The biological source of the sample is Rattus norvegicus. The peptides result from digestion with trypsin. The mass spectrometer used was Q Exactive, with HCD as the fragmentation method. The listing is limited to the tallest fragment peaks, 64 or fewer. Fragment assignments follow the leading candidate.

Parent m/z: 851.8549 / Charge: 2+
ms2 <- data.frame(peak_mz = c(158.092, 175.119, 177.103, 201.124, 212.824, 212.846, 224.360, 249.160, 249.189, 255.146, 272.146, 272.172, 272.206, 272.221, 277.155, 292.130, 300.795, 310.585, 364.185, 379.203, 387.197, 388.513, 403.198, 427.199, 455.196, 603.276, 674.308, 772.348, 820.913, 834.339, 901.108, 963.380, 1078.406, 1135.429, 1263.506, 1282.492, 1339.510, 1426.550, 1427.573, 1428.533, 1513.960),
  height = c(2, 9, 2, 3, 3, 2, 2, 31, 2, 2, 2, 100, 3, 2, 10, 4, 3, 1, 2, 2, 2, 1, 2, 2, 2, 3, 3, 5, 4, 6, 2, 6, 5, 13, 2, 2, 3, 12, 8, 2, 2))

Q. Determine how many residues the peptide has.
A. 15 residues.

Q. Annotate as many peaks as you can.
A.
* 272.172 = y2
* 249.160 = a2
* 1135.429 = y10
* 1426.550 = y13
* 277.155 = b2
* 175.119 = y1
* 834.339 = y7
* 963.380 = y8
* 1078.406 = y9
* 292.130 = internal SGF
* 1339.510 = y12
* 674.308 = y6
* 603.276 = y5
* 201.124 = internal IS
* 387.197 = y3
* 1282.492 = y11
* 364.185 = b3
* 403.198 = b4-H2O
* 255.146 = y2-NH3
* 158.092 = y1-NH3

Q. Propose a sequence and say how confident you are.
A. YISGFGN(deam)EC(cam)ASEDPR
Conf.: confident, 99%

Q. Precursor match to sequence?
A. The theoretical m/z is 851.8543, which gives an error of +0.7 ppm.

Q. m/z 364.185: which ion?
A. m/z 364.185 is due to b3, that is, the first 3 residues (YIS), charge 1+.

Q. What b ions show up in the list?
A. b2 and b3.